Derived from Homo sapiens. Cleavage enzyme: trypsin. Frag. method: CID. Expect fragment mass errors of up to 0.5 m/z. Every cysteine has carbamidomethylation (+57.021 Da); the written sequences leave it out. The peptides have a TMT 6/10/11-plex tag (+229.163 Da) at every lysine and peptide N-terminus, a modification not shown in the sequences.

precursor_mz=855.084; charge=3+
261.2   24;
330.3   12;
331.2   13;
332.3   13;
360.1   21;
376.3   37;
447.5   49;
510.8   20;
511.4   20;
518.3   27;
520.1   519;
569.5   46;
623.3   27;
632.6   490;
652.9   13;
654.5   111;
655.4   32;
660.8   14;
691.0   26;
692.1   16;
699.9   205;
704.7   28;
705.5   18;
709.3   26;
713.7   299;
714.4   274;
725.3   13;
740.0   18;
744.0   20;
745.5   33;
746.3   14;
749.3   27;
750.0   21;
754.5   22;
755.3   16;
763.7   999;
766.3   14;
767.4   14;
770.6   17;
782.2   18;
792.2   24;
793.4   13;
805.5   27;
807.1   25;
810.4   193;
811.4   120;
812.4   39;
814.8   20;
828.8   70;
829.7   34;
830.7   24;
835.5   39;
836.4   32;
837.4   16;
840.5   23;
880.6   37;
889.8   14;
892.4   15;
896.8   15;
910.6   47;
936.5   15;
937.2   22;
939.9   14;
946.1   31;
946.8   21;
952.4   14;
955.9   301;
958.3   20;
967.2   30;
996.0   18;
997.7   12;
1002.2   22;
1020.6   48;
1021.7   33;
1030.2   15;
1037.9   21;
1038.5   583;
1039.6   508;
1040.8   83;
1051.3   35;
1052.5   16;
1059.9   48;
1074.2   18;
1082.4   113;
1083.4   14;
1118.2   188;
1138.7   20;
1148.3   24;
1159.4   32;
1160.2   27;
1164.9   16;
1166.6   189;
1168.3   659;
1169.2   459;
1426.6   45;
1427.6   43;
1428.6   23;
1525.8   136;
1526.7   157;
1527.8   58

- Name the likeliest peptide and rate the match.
  AFDEDEDDPYVPMRPGVATPL
Chance of being right: 90%

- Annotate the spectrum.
  520.1 (y10++), 569.5 (y11++), 632.6 (b9++), 654.5 (y7), 655.4 (y7 isotope), 713.7 (b10++), 754.5 (b11-H2O++), 763.7 (b11++), 810.4 (y8), 811.4 (y8 isotope), 955.9 (b14++), 1020.6 (y10-H2O), 1038.5 (y10), 1051.3 (b7), 1052.5 (b7 isotope), 1082.4 (b17++), 1166.6 (b8), 1168.3 (b19++), 1426.6 (b10), 1427.6 (b10 isotope), 1525.8 (b11), 1526.7 (b11 isotope)

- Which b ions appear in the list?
  b7, b8, b9, b10, b11, b14, b17 and b19.

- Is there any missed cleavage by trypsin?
  None present.

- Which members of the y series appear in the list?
  y7, y8, y10 and y11.

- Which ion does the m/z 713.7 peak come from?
  It is b10++ at m/z 713.7: the first 10 residues (AFDEDEDDPY), charge 2+.